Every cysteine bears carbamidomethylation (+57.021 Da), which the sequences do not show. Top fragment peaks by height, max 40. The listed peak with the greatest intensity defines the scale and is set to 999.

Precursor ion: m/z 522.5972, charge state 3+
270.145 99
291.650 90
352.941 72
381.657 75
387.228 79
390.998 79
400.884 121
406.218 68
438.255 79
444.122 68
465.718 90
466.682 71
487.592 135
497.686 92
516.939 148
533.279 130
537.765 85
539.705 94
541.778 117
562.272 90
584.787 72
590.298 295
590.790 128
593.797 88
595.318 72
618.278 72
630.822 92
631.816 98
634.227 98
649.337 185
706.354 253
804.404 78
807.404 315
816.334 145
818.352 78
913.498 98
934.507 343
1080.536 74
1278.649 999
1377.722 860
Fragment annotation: {"y6": 649.337, "y7 +G": 706.354, "y8 +T": 807.404, "y11²⁺ +DEK": 590.298, "y12 +V": 1278.649, "y13 +V": 1377.722, "b4": 387.228, "b12²⁺": 595.318, "y12-H2O²⁺": 630.822, "b3-H2O": 270.145, "p-NH3³⁺": 516.939}
Candidate: STVVDEKTGGSKDSR
Chance of being right: 0.99
Chemical formula: C62H108N20O27 | Error: +0.3 ppm | Explained intensity: 54% | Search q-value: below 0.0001 | Species: Arabidopsis thaliana

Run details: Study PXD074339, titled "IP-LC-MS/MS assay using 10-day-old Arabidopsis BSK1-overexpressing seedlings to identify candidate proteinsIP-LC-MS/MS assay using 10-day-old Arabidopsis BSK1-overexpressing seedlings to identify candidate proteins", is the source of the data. The sample derives from Arabidopsis thaliana. Conditions of this sample: material: seedlings; time: 10 days; extract: anti-GFP immunoprecipitation. The proteins were cleaved with trypsin. For these measurements the instrument was timsTOF Pro and fragmentation was done by CID.